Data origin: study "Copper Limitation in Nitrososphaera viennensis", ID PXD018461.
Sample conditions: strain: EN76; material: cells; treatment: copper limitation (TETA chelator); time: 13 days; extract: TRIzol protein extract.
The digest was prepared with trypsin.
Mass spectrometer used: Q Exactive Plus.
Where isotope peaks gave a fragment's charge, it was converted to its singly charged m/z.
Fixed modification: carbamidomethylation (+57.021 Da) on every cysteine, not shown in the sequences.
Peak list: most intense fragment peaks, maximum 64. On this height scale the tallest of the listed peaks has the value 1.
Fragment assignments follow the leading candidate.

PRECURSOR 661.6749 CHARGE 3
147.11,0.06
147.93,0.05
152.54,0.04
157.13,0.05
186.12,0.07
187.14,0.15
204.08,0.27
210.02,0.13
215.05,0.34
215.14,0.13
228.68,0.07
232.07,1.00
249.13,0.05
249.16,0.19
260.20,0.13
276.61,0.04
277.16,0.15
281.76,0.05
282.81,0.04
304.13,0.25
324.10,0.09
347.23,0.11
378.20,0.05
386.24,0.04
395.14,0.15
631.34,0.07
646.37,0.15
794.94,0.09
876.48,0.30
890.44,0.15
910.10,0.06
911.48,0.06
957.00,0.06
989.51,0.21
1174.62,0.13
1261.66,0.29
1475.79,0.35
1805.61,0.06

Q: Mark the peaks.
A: y1 = 147.11, y2 = 260.20, y3 = 347.23, y6 = 646.37, y8 = 890.44, y9 = 989.51, y11 = 1174.62, y12 = 1261.66, y12 2+ = 631.34, y14 = 1475.79, y15 2+ = 794.94, y16 2+ = 876.48, b2 = 232.07, b3 = 395.14, a2 = 204.08, internal GK = 186.12, internal LT-CO = 187.14, internal LT = 215.14, internal YL-CO = 249.16, internal YL = 277.16, internal CY = 324.10, internal YLT = 378.20, internal LSGK = 386.24

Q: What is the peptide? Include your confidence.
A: {"ACYLTLSGKVDEGLESLK": "very high, 99%"}

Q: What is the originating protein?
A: TPR repeat protein (NVIE_008090, A0A060HN84), residues 142 to 159.